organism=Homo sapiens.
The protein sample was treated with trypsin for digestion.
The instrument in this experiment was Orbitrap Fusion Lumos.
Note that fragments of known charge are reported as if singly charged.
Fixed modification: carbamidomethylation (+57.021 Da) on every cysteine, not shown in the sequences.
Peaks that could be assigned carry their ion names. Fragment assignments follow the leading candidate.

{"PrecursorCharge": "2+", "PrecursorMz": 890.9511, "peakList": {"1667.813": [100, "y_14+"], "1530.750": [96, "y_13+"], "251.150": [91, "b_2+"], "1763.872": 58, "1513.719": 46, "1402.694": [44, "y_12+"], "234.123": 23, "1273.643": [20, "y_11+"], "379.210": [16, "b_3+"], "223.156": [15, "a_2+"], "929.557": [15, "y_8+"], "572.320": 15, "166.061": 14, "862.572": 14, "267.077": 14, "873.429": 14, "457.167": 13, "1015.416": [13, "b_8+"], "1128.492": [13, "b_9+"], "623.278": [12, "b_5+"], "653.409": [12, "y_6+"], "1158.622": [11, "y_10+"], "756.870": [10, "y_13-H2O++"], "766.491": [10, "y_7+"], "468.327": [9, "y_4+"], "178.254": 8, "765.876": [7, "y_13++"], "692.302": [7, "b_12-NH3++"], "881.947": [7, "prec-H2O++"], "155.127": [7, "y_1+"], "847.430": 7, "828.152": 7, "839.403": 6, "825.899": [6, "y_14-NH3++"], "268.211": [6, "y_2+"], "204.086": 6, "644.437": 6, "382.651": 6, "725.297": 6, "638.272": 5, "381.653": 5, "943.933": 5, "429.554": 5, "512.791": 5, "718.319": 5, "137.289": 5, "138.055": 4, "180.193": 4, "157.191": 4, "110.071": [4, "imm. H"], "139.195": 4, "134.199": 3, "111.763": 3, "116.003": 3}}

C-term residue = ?
Lysine [K].

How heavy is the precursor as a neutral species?
Take the m/z, subtract 1.00728, multiply what remains by 2, and you get 1779.888 Da.

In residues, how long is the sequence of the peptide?
15 amino acid residues.

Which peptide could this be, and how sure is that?
LHQEDNDYINASLIK[+8.0142] (almost certain)

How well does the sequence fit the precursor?
Calc. m/z 890.9514, error -0.4 ppm.

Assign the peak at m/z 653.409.
m/z 653.409 is assigned as y_6+, that is, the last 6 residues (NASLIK), charge 1+.

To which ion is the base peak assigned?
m/z 1667.813 is y_14+: the last 14 residues (HQEDNDYINASLIK), charge 1+.

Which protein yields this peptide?
Tyrosine-protein phosphatase non-receptor type 1 (PTPN1, P18031), residues 59 to 73.